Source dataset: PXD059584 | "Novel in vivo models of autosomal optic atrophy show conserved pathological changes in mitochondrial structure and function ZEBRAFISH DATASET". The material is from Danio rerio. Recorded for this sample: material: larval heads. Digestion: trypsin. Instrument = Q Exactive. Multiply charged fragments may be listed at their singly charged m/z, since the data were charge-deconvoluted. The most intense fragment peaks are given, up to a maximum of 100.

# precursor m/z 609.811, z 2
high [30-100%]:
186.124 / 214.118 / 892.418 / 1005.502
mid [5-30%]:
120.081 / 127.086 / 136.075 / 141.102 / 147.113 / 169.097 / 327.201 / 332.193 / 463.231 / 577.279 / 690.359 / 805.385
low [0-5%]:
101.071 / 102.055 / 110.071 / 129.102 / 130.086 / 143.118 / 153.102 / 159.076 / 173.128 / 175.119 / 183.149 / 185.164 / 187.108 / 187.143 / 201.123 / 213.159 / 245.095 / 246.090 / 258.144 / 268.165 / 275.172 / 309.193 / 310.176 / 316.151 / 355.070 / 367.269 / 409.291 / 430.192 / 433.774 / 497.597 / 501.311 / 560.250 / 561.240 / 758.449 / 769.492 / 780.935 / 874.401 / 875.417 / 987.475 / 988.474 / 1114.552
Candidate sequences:
1) NVLSDLNMGQK	confident, 99%
PTMs: none
Formula: C50H87N15O18S
Monoisotopic mass: 1217.6074 Da
Intensity explained: 79%
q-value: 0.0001
Protein match: Si:dkeyp-113d7.4 protein (krt1-19e, Q1JQ08)
Position in protein: 239-249
Measured neutral mass: 1217.607 Da
Order taken from the database: N1-V2
Explained peaks:
  101.071 imm Q
  129.102 y1-H2O+
  130.086 y1-NH3+
  147.113 y1+
  173.128 int(LS-CO)
  185.164 int(VL-CO)
  186.124 a2+
  201.123 int(LS)
  213.159 int(VL)
  214.118 b2+
  246.090 int(NM)
  258.144 y2-NH3+
  275.172 y2+
  309.193 b3-H2O+
  310.176 b3-NH3+
  316.151 int(LSD)
  327.201 b3+
  332.193 y3+
  430.192 int(SDLN)
  463.231 y4+
  560.250 y5-NH3+
  577.279 y5+
  690.359 y6+
  805.385 y7+
  874.401 y8-H2O+
  892.418 y8+
  988.474 y9-NH3+
  1005.502 y9+